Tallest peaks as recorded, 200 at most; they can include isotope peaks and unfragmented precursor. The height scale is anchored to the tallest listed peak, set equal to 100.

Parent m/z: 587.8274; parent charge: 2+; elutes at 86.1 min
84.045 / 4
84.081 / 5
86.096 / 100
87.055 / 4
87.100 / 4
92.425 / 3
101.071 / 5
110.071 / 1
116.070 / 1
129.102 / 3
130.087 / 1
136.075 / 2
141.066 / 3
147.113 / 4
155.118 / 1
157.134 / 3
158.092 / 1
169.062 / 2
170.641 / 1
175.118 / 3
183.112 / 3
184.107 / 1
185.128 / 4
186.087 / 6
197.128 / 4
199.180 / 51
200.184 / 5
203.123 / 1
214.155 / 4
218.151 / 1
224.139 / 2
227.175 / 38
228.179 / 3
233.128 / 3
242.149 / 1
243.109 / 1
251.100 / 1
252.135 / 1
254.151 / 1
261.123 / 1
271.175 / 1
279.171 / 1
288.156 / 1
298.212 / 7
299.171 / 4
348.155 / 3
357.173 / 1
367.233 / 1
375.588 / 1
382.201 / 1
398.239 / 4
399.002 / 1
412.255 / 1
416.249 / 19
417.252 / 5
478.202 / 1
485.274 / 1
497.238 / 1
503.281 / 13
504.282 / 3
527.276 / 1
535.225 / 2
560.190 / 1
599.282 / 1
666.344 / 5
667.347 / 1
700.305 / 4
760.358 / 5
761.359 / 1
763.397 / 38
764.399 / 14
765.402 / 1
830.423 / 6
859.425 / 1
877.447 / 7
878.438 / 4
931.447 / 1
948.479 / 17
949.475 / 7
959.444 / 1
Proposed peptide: ILANPYSPTAK - 0.99
Theoretical neutral mass: 1173.6394 Da
Error: +0.7 ppm
Bond coverage: 8 of 10
Measured neutral mass: 1173.640 Da
Residues the ladder does not order: P8-T9
Fragment ions: immonium K-NH3 = 84.081, immonium L/I = 86.096, immonium N = 87.055, immonium L/I M+1 = 87.100, y1-H2O = 129.102, y1-NH3 = 130.087, immonium Y = 136.075, y1 = 147.113, int LA-CO = 157.134, int AN-CO = 158.092, int LA = 185.128, int AN = 186.087, a2 = 199.180, a2 M+1 = 200.184, y2 = 218.151, b2 = 227.175, b2 M+1 = 228.179, int PY-CO = 233.128, int YS = 251.100, int PY = 261.123, b3 = 298.212, int LAN = 299.171, int PYS = 348.155, y7²⁺ = 382.201, y4-H2O = 398.239, b4 = 412.255, y4 = 416.249, y4 M+1 = 417.252, y5-H2O = 485.274, y5 = 503.281, y5 M+1 = 504.282, y6 = 666.344, y6 M+1 = 667.347, y7 = 763.397, y7 M+1 = 764.399, y7 M+2 = 765.402, y8-H2O = 859.425, y8 = 877.447, y9-NH3 = 931.447, y9 = 948.479, y9 M+1 = 949.475

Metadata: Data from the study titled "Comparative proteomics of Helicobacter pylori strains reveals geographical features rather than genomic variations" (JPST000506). Sample details: organism: Helicobacter pylori. The sample was digested using trypsin.